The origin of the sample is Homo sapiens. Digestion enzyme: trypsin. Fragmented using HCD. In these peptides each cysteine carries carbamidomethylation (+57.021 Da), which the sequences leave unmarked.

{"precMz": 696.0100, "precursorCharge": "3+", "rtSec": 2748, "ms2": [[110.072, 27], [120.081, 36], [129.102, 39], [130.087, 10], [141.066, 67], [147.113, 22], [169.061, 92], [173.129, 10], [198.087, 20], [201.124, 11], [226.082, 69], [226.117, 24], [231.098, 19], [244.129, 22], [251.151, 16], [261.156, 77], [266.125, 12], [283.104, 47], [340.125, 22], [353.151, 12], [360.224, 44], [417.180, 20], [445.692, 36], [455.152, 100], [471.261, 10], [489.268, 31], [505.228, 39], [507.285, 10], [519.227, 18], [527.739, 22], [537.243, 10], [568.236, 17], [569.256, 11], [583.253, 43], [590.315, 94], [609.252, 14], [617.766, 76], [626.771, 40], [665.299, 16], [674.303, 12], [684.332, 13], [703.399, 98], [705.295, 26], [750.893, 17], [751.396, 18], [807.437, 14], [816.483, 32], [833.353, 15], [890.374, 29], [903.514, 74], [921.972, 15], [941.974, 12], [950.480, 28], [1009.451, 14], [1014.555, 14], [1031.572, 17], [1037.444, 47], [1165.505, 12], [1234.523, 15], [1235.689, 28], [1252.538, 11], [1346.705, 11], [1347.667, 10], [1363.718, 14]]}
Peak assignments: 147.113 is y1 +K, 261.156 is y2 +N, 360.224 is y3 +V, 489.268 is y4 +E, 590.315 is y5 +T, 703.399 is y6 +L, 816.483 is y7 +L, 903.514 is y8 +S, 1031.572 is y9 +Q, 1363.718 is y12 +QGF, 750.893 is y13²⁺ +H, 807.437 is y14²⁺ +I, 921.972 is y17²⁺ +GGD, 950.480 is y18²⁺ +G, 129.102 is y1-H2O, 130.087 is y1-NH3, 244.129 is y2-NH3, 471.261 is y4-H2O, 1014.555 is y9-NH3, 507.285 is y9-H2O²⁺, 1346.705 is y12-NH3, 941.974 is y18-NH3²⁺, 169.061 is b2-H2O, 226.082 is b3-H2O, 283.104 is b4-H2O, 340.125 is b5-H2O, 455.152 is b6-H2O, 568.236 is b7-H2O, 705.295 is b8-H2O, 353.151 is b8-H2O²⁺, 833.353 is b9-H2O, 417.180 is b9-H2O²⁺, 890.374 is b10-H2O, 445.692 is b10-H2O²⁺, 1037.444 is b11-H2O, 519.227 is b11-H2O²⁺, 1165.505 is b12-H2O, 583.253 is b12-H2O²⁺, 1252.538 is b13-H2O, 626.771 is b13-H2O²⁺, 173.129 is int SL-CO, 201.124 is int SL, 231.098 is int TE, 251.151 is int IH, 266.125 is int HQ, 110.072 is imm. H, 120.081 is imm. F, 751.396 is y13²⁺ 13C
Sequence: [Acetyl]-SGGGGDIHQGFQSLLTEVNK
Confidence in the match: high, 99%
Chemical formula: C89H140N26O32
Explained intensity: 79%
Backbone bonds with an ion: 14 of 19
Protein's organism: Homo sapiens
Order not fixed by the main ion series: S1-G2, G4-D6, Q9-F11